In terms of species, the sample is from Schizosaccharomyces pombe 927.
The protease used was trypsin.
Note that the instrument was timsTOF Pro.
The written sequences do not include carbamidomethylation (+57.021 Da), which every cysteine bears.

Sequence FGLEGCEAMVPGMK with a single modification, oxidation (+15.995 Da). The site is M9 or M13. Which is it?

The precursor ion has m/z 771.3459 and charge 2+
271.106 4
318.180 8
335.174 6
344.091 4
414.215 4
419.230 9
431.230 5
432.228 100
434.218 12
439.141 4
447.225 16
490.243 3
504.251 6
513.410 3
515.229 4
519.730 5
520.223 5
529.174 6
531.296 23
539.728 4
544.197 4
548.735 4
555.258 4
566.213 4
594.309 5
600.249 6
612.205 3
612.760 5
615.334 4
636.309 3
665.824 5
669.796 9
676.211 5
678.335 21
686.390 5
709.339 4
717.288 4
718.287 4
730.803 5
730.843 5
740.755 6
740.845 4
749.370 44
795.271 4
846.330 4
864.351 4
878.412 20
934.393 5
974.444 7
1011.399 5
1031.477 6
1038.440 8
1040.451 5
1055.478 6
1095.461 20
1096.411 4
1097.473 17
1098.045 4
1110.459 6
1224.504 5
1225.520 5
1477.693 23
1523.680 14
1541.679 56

The modification lies on M9, hence FGLEGCEAM[Oxidation]VPGMK. The modification must be on M9, not on M13, to fit y4 at 432.228, y5 at 531.296 and b10 at 1110.459.

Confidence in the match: almost certain, 99%
Matched peaks:
432.228  y4
1541.679  prec
749.370  y7
531.296  y5
678.335  y6
878.412  y8
1095.461  y10
447.225  b4
419.230  a4
1038.440  y9
318.180  b3
974.444  y9-CH4SO
1110.459  b10
335.174  y3
504.251  b5
612.760  y11++
1011.399  b9
519.730  y9++
1224.504  y11
414.215  y4-H2O
864.351  b8
539.728  y10-NH3++